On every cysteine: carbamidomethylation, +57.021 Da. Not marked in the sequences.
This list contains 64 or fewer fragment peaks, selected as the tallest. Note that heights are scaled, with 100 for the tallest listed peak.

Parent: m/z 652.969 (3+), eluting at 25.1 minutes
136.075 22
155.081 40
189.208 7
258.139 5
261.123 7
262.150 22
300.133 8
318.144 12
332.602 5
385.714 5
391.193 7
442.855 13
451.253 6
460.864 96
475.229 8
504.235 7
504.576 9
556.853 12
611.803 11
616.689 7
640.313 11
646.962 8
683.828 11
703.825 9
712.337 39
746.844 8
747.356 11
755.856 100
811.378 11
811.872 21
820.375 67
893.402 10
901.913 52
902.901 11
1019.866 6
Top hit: GPYESGSGHSSGLGHRESR
Match confidence: 99%
Chemical formula: C79H121N29O30; Intensity explained: 70%; Cleavages seen: 9 of 18; From protein: Hornerin (HRNR, Q86YZ3); Stretches of unproven order: G1-P2, H9-R16, S18-R19
Annotated peaks:
136.075 22 immonium Y
155.081 40 b2
189.208 7 n/a
258.139 5 n/a
261.123 7 int(PY)
262.150 22 y2
300.133 8 b3-H2O
318.144 12 b3
332.602 5 n/a
385.714 5 n/a
391.193 7 y3
442.855 13 n/a
451.253 6 n/a
460.864 96 n/a
475.229 8 n/a
504.235 7 n/a
504.576 9 n/a
556.853 12 n/a
611.803 11 y11^2
616.689 7 n/a
640.313 11 y12^2
646.962 8 precursor-H2O^3
683.828 11 y13^2
703.825 9 y14-NH3^2
712.337 39 y14^2
746.844 8 y15-H2O^2
747.356 11 n/a
755.856 100 y15^2
811.378 11 y16-H2O^2
811.872 21 y16-NH3^2
820.375 67 y16^2
893.402 10 y17-NH3^2
901.913 52 y17^2
902.901 11 n/a
1019.866 6 n/a

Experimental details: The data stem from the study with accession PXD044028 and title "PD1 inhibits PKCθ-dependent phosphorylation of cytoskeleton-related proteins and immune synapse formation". Biological source: Homo sapiens. The study asks which intracellular pathways PD1 engagement targets in primary human T cells, using phosphoproteomics and PKCθ co-immunoprecipitation. These runs are PKCθ immunoprecipitates from CD4 T cells triggered with TCR-stimulatory beads carrying PDL1 (PD1 triggering) or a control protein (TACI). Proteolysis was carried out with trypsin.